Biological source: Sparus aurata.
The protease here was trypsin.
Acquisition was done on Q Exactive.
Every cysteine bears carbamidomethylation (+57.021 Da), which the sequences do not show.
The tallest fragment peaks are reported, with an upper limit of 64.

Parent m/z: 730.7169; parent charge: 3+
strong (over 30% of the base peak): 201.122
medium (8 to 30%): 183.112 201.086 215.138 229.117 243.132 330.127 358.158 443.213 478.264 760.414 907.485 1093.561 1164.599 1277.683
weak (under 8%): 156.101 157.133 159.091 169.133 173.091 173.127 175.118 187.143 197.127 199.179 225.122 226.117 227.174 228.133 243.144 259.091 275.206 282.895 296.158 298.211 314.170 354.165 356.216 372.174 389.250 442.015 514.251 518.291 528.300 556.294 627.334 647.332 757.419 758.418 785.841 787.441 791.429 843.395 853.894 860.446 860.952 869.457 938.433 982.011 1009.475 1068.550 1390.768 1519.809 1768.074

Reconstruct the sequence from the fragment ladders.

Precursor m/z 730.7169, charge 3+, neutral mass 2189.129 Da.

y series, C-terminal end first, starting from the mass of water plus a proton (19.018):
y2 275.206: +256.188 = tentatively K + K
y3 389.250: +114.044 = N
y4 518.291: +129.041 = E
y5 647.332: +129.041 = E
y6 760.414: +113.082 = L/I
y7 907.485: +147.071 = F
y8 1093.561: +186.076 = W
y9 1164.599: +71.038 = A
y10 1277.683: +113.084 = L/I
y11 1390.768: +113.085 = L/I
y12 1519.809: +129.041 = E
The gap from the last y ion to the whole peptide (MH+) is 670.33, which corresponds to an unresolved gap

b series, reading in from the N-terminus, initial value a proton (1.007):
b2 229.117: +228.110 = a gap (could be D + L/I, or E + V, or M + P, in either order)
b3 358.158: +129.041 = E

From b 358.158, y 1519.809 and the neutral mass: 313.18 = an unresolved gap

That gives [228.110 Da]E[313.18 Da]ELLAWFLEEN[256.188 Da]; these steps do not settle the rest. Mass does not tell L from I, so L stands for either.

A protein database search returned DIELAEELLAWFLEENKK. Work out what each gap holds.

228.110 = DI (calculated 228.111)
313.18 = LAE (calculated 313.164)
256.188 = KK (calculated 256.190)
The peptide's calculated mass is 2189.126 Da.

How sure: 99%
Assignments:
275.206	y2
389.250	y3
518.291	y4
647.332	y5
760.414	y6
907.485	y7
1093.561	y8
1164.599	y9
1277.683	y10
1390.768	y11
1519.809	y12
860.446	y14++
229.117	b2
358.158	b3
201.122	a2
173.091	int AE-CO
199.179	int LL-CO
201.086	int AE
215.138	int IE-CO
225.122	int IE-H2O
227.174	int LL
243.132	int IE
243.144	int NK
259.091	int EE
296.158	int ELA-H2O
298.211	int LLA
314.170	int ELA
330.127	int AEE
354.165	int EEL-H2O
356.216	int IEL
372.174	int EEL
443.213	int ELAE
159.091	imm(W)
860.952	y14++ iso1